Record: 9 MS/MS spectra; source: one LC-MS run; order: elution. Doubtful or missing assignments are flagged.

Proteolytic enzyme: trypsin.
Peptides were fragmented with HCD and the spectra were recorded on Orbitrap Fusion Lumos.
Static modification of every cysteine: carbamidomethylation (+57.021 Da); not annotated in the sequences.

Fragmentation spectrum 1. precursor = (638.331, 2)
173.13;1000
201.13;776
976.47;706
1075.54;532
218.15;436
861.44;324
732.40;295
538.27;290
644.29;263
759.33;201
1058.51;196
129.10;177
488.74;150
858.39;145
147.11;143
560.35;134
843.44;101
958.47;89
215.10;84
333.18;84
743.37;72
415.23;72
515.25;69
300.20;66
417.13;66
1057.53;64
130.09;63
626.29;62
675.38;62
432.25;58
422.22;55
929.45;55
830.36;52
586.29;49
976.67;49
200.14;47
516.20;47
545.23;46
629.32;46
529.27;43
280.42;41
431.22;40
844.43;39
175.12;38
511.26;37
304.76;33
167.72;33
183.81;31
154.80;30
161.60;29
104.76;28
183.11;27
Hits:
1) SLVDQ[Deamidated]GDKVDAK	99%
Assigned peaks: 129.10 y1-H2O; 130.09 y1-NH3; 147.11 y1; 173.13 a2; 183.11 b2-H2O; 200.14 y2-H2O; 201.13 b2; 215.10 int. VD; 218.15 y2; 300.20 b3; 333.18 y3; 415.23 b4; 417.13 int. DQ[Deamidated]GD; 422.22 y8-H2O++; 431.22 y8++; 432.25 y4; 488.74 y9++; 529.27 y10-H2O++; 538.27 y10++; 560.35 y5; 629.32 parent-H2O++; 675.38 y6; 732.40 y7; 861.44 y8; 976.47 y9; 1057.53 y10-H2O; 1058.51 b10; 1075.54 y10

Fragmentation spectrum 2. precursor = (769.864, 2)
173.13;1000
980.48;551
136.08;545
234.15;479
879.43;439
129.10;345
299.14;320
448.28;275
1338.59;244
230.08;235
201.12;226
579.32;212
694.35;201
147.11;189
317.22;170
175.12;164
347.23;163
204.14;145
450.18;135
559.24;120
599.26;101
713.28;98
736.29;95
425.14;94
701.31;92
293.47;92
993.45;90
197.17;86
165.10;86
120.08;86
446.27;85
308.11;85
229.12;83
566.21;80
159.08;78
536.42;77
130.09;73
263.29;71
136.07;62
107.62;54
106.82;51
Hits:
1) SIDNETGQN[Deamidated]MTISK	95%
Assigned peaks: 129.10 y1-H2O; 130.09 y1-NH3; 147.11 y1; 159.08 int. TG; 173.13 a2; 201.12 b2; 229.12 int. ID; 230.08 int. DN; 234.15 y2; 347.23 y3; 448.28 y4; 559.24 b5; 579.32 y5; 694.35 y6; 879.43 y8; 980.48 y9; 1338.59 y12

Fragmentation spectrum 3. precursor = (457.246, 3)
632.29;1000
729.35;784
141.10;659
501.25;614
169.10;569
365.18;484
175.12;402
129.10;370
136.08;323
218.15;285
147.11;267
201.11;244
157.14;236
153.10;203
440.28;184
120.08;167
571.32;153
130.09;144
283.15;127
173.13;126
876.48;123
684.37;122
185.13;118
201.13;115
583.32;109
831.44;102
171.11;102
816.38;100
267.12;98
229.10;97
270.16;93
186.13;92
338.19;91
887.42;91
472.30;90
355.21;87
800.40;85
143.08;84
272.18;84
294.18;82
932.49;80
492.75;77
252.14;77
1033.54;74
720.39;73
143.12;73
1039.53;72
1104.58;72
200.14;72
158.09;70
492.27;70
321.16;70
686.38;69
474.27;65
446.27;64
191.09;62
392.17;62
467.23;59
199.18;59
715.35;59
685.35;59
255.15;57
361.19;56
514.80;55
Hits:
1) PAPATTFTHLDAK	99%
Assigned peaks: 120.08 imm(F); 129.10 y1-H2O; 130.09 y1-NH3; 141.10 a2; 147.11 y1; 169.10 b2; 200.14 y2-H2O; 201.13 y2-NH3; 218.15 y2; 446.27 y4; 467.23 int. THLD; 583.32 y5; 684.37 y6; 831.44 y7; 932.49 y8; 1033.54 y9; 1104.58 y10

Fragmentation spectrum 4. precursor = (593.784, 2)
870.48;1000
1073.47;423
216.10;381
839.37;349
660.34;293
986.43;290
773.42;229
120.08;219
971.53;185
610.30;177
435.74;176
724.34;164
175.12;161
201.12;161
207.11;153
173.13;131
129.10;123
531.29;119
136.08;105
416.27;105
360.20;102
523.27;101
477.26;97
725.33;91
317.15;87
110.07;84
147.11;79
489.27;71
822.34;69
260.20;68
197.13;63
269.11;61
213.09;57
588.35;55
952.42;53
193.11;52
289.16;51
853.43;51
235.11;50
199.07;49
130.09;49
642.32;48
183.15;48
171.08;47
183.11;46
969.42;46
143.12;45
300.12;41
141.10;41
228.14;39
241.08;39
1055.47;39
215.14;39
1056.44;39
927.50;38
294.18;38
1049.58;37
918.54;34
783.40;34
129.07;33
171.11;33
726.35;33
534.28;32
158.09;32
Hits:
1) ISFNN[Deamidated]SYANR	55%
2) ISFN[Deamidated]NSYANR	40%
Assigned peaks (best match): 120.08 imm(F); 136.08 imm(Y); 158.09 y1-NH3; 173.13 a2; 175.12 y1; 183.11 b2-H2O; 201.12 b2; 289.16 y2; 360.20 y3; 523.27 y4; 610.30 y5; 725.33 y6; 822.34 y7-NH3; 839.37 y7; 969.42 y8-NH3; 986.43 y8; 1055.47 y9-H2O; 1056.44 y9-NH3; 1073.47 y9

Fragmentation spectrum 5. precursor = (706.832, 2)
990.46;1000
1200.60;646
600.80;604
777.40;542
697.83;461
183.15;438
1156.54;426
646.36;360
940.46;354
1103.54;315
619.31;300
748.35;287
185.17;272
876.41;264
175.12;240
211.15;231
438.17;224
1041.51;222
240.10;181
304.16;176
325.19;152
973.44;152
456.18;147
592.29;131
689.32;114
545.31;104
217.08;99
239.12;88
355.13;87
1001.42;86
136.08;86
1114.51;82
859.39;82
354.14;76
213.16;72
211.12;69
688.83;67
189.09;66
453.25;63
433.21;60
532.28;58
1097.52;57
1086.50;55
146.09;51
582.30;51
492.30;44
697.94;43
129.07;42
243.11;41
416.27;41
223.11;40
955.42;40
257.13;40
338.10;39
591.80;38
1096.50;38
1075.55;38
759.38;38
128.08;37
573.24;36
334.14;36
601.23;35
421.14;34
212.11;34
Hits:
1) QQDTYMTQLQ[Deamidated]R	65%
2) QQDTYMTQ[Deamidated]LQR	35%
Assigned peaks (best match): 136.08 imm(Y); 175.12 y1; 239.12 b2-H2O; 240.10 b2-NH3; 257.13 b2; 304.16 y2; 354.14 b3-H2O; 355.13 b3-NH3; 456.18 b4-NH3; 545.31 y4; 646.36 y5; 697.83 parent-H2O++; 759.38 y6-H2O; 777.40 y6; 940.46 y7; 1041.51 y8; 1156.54 y9

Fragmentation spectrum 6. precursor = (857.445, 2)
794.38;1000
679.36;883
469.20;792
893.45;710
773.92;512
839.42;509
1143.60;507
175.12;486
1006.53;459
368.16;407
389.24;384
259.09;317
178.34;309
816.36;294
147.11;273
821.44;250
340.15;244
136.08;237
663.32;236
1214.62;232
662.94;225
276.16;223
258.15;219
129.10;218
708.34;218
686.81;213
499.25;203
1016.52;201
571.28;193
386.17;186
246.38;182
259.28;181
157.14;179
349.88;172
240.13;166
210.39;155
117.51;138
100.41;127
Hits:
1) TGLNNAHLVN[Deamidated]GGNIYR	90%
Assigned peaks: 136.08 imm(Y); 175.12 y1; 571.28 b6; 679.36 y6; 708.34 b7; 794.38 y7; 821.44 b8; 893.45 y8; 1006.53 y9; 1143.60 y10; 1214.62 y11

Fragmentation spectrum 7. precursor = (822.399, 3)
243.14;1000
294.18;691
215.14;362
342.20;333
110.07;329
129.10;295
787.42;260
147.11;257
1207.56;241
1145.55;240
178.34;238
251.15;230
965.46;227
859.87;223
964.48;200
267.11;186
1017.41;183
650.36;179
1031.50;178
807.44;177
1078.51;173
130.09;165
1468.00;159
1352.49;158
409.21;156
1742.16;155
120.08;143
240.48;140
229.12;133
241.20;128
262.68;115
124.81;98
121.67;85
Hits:
1) IEVIHEENNELNEN[Deamidated]HLQDFK	70%
2) IEVIHEENNELN[Deamidated]ENHLQDFK	10%
3) IEVIHEEN[Deamidated]NELNENHLQDFK	5%
Assigned peaks (best match): 110.07 imm(H); 120.08 imm(F); 129.10 y1-H2O; 130.09 y1-NH3; 147.11 y1; 215.14 a2; 229.12 int. EV; 243.14 b2; 251.15 int. IH; 267.11 int. HE; 294.18 y2; 342.20 b3; 409.21 y3; 650.36 y5; 787.42 y6; 964.48 b8; 1031.50 y8; 1078.51 b9; 1145.55 y9; 1207.56 b10

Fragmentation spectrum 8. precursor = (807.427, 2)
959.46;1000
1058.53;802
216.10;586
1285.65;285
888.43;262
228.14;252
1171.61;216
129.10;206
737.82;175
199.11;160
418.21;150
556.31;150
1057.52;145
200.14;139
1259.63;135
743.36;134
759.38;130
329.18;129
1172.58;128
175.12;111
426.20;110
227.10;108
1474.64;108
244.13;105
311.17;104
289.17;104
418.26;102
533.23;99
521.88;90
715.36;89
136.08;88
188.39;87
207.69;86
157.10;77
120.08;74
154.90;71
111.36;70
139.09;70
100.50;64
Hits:
1) TNINLVAQ[Deamidated]NINENR	75%
2) TNINLVAQNIN[Deamidated]ENR	20%
Assigned peaks (best match): 175.12 y1; 200.14 int. NI-CO; 216.10 b2; 228.14 int. NI; 289.17 y2; 311.17 b3-H2O; 329.18 b3; 418.21 y3; 426.20 b4-NH3; 556.31 b5; 759.38 y6; 888.43 y7; 959.46 y8; 1058.53 y9; 1171.61 y10; 1285.65 y11

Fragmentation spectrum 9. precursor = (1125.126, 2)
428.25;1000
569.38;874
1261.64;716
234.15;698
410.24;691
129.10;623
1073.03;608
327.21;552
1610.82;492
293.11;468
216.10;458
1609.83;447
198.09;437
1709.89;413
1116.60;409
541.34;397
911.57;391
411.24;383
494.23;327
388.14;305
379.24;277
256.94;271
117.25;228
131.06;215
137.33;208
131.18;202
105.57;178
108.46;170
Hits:
1) IVNTIVGYKPLSVLEEEMSK	90%
Assigned peaks: 129.10 y1-H2O; 198.09 int. NT-H2O; 216.10 int. NT; 234.15 y2; 327.21 b3; 388.14 int. EEE; 410.24 b4-H2O; 428.25 b4; 494.23 y4; 541.34 b5; 1116.60 parent-NH3++; 1261.64 y11; 1609.83 y14; 1610.82 y14 13C